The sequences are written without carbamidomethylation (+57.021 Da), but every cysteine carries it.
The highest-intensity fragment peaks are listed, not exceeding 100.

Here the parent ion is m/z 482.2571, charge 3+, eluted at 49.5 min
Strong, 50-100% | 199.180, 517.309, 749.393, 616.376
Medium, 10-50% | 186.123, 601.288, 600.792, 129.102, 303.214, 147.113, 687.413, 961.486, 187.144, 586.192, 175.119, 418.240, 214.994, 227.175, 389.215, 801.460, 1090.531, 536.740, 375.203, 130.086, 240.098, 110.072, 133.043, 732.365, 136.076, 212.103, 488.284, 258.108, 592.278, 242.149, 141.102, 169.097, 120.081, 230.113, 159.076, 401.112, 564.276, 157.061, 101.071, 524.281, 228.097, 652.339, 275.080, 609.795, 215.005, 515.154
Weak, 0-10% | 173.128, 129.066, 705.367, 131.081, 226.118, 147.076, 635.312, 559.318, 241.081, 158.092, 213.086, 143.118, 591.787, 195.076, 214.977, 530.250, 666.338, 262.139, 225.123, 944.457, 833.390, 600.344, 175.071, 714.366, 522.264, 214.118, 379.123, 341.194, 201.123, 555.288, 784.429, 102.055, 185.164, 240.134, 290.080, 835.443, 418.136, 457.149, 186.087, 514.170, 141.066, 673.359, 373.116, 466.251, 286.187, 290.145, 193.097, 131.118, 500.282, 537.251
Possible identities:
1. IIQECNAVVDRK [very strong]
Modified residues: only the fixed ones
Chemical formula: C60H105N19O20S
Intensity explained: 51%
Bond coverage: 11 of 11
Observed mass: 1443.749 Da
Order taken from the database: none
Marked peaks: 147.113 (y(1)) | 303.214 (y(2)) | 418.240 (y(3)) | 517.309 (y(4)) | 616.376 (y(5)) | 687.413 (y(6)) | 801.460 (y(7)) | 961.486 (y(8)) | 1090.531 (y(9)) | 609.795 (y(10)^2) | 666.338 (y(11)^2) | 227.175 (b(2)) | 129.102 (y(1)-H2O) | 130.086 (y(1)-NH3) | 286.187 (y(2)-NH3) | 500.282 (y(4)-NH3) | 784.429 (y(7)-NH3) | 944.457 (y(8)-NH3) | 537.251 (y(9)-NH3^2) | 600.792 (y(10)-H2O^2) | 601.288 (y(10)-NH3^2) | 199.180 (a(2)) | 158.092 (internal NA-CO) | 186.087 (internal NA) | 230.113 (internal QE-CO) | 240.098 (internal QE-H2O) | 242.149 (internal IQ) | 258.108 (internal QE) | 275.080 (internal CN) | 290.080 (internal EC) | 418.136 (internal QEC) | 101.071 (imm Q) | 102.055 (imm E) | 133.043 (imm C(cam))

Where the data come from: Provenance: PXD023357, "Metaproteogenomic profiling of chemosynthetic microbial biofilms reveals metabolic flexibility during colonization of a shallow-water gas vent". Conditions of this sample: organism: microbial mat metagenome (Epsilon- and Gammaproteobacteria); material: filamentous microbial biofilm; setting: shallow-water marine gas vent, about 3 m depth; extract: total protein, Laemmli buffer and urea, in-gel trypsin digest; method: label-free nanoLC-MS/MS, C18, Q Exactive HF, data-dependent acquisition. For digestion, trypsin was used.